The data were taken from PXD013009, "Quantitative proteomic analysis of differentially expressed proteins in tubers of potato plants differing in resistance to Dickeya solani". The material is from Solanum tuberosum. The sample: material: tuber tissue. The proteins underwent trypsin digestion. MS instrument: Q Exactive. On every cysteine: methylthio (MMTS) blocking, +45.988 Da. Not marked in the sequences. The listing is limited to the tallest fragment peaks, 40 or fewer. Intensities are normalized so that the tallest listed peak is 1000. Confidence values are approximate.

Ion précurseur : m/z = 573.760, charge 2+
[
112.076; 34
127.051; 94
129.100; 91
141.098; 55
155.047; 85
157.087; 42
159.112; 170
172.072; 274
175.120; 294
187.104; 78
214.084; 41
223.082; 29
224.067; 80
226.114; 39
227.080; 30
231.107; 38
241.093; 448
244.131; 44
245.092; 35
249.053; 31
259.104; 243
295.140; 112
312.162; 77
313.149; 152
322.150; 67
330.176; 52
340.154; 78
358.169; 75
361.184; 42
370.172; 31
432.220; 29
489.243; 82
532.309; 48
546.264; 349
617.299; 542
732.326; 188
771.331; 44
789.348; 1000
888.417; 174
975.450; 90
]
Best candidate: GNSVGDAGGAADR (prob. 99%)
Share of listed intensity explained: 74%; Bonds covered: 10 of 12; Measured neutral mass: 1145.505 Da; Residues whose order the peaks leave open: G1-N2, A11-D12
Explained peaks: y9 = 789.348, y7 = 617.299, b3-H2O = 241.093, y6 = 546.264, y1 = 175.120, b2 = 172.072, b3 = 259.104, y8 = 732.326, y10 = 888.417, y11 = 975.450, b2-NH3 = 155.047, y5 = 489.243, b4 = 358.169, a4 = 330.176, int. SVG = 244.131, y9-H2O = 771.331, y3 = 361.184, a3 = 231.107, y4 = 432.220